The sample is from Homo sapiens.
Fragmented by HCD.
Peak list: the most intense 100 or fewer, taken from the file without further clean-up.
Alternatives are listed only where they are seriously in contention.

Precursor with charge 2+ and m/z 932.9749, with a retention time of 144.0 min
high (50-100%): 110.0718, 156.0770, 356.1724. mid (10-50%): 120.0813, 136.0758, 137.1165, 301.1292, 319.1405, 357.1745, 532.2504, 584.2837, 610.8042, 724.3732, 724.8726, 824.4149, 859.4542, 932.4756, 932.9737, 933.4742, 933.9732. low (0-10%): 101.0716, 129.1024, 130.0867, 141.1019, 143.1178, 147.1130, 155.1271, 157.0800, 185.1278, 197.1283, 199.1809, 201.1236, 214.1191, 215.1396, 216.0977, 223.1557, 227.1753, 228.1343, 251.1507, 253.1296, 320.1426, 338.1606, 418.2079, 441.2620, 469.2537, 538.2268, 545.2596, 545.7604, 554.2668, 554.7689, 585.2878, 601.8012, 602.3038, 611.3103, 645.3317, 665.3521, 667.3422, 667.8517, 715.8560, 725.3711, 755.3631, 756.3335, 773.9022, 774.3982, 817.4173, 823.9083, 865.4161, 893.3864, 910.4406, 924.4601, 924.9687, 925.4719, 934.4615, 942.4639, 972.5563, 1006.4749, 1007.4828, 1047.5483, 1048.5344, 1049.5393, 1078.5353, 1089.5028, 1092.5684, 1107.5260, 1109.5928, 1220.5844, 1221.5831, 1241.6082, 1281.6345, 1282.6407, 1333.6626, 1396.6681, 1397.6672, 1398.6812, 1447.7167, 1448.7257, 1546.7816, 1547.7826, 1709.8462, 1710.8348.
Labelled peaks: 156.08 y1 +H | 319.14 y2 +Y | 418.21 y3 +V | 532.25 y4 +N | 645.33 y5 +L | 859.45 y7 +TL | 972.56 y8 +L | 1109.59 y9 +H | 1281.63 y11 +GD | 1396.67 y12 +D | 823.91 y14²⁺ +HI | 356.17 b3 +FAH | 469.25 b4 +I | 584.28 b5 +D | 756.33 b7 +GD | 893.39 b8 +H | 1006.47 b9 +L | 1107.53 b10 +T | 554.27 b10²⁺ | 1220.58 b11 +L | 610.80 b11²⁺ | 1333.66 b12 +L | 667.34 b12²⁺ | 1447.72 b13 +N | 724.37 b13²⁺ | 1546.78 b14 +V | 773.90 b14²⁺ | 1709.85 b15 +Y | 301.13 y2-H2O | 1092.57 y9-NH3 | 338.16 b3-H2O | 1089.50 b10-H2O | 545.26 b10-H2O²⁺ | 601.80 b11-H2O²⁺ | 715.86 b13-NH3²⁺ | 441.26 a4 | 924.46 parent-NH3²⁺ | 197.13 int. LT-H2O | 199.18 int. LL-CO | 214.12 int. NV | 215.14 int. LT | 223.16 int. HI-CO | 227.18 int. LL | 228.13 int. LN | 251.15 int. HI | 110.07 imm. H | 120.08 imm. F | 136.08 imm. Y | 157.08 y1 isotope | 320.14 y2 isotope | 357.17 b3 isotope | 545.76 b10-H2O²⁺ isotope | 554.77 b10²⁺ isotope | 585.29 b5 isotope | 602.30 b11-H2O²⁺ isotope | 611.31 b11²⁺ isotope | 724.87 b13²⁺ isotope | 725.37 b13²⁺ 2nd isotope | 774.40 b14²⁺ isotope | 824.41 y14²⁺ isotope | 924.97 parent-NH3²⁺ isotope | 925.47 parent-NH3²⁺ 2nd isotope | 1007.48 b9 isotope | 1221.58 b11 isotope | 1397.67 y12 isotope | 1398.68 y12 2nd isotope | 1448.73 b13 isotope
Sequence: FAHIDGDHLTLLNVYH (0.99)
Mods: none
Intensity explained: 73%
Protein match: ATP-dependent RNA helicase DHX15 (DHX15, O43143)
Taxon: Homo sapiens
Measured neutral mass: 1863.935 Da